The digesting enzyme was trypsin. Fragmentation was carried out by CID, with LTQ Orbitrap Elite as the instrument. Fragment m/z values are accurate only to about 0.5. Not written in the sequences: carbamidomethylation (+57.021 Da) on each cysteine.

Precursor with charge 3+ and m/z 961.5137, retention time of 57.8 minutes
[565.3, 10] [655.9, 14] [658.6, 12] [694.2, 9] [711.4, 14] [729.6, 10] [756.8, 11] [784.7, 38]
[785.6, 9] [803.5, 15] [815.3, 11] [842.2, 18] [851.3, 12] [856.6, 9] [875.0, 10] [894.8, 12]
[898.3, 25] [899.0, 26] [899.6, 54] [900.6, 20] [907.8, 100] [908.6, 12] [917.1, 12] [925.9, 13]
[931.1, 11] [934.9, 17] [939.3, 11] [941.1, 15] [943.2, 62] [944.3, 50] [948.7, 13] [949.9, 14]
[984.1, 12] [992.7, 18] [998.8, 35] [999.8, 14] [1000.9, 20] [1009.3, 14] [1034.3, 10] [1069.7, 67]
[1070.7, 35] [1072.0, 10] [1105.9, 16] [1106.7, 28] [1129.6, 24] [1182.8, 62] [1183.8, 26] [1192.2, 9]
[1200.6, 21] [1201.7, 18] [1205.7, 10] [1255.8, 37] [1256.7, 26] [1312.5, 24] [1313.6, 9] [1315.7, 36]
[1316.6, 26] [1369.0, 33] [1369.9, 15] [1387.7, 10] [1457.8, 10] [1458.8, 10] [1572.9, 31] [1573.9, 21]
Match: IKQLGMNTQLMGAGGFVSQTFLTLAQK
Match confidence: fairly high, 90%
Mods: none
Molecular formula: C128H212N34O37S2
Precursor mass error: -0.0 ppm
Cleavages seen: 8 of 26
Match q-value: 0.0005
Neutral mass: 2881.519 Da
Stretches of unproven order: I1-L4, G5-M6, N7-T8, L10-G12, G14-F21, L22-Q26
Annotated peaks:
b12++ 658.6
b13++ 694.2
y15++ 784.7
y7-NH3 803.5
y18++ 934.9
y19++ 998.8
b21++ 1105.9
y21++ 1106.7
y23++ 1200.6
b12 1315.7
b12 isotope 1316.6
b26++ 1369.0